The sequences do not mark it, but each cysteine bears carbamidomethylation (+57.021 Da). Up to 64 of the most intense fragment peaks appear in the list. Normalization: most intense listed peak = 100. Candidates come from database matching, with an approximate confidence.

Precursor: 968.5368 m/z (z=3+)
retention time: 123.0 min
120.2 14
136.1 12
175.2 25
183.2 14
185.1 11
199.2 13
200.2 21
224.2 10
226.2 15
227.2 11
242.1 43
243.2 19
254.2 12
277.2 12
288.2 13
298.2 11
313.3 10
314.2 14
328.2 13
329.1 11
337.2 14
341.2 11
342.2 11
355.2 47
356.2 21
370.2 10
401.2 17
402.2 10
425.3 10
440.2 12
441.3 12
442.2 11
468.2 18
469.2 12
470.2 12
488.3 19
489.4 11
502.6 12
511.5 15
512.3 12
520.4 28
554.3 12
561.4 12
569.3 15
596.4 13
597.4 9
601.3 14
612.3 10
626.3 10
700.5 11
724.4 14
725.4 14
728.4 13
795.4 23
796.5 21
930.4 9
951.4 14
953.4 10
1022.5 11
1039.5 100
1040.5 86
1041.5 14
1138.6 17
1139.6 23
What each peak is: no ion series assigned
First choice: unassigned
Precursor neutral mass: 2902.589 Da

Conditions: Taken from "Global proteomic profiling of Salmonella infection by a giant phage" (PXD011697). The sample was obtained from Salmonella phage SPN3US. Sample details: material: cells; medium: M9CA medium with glucose. The sample was digested using trypsin. The instrument used was Orbitrap Fusion Lumos. Fragments were measured at unit resolution, so match them within 0.5 m/z.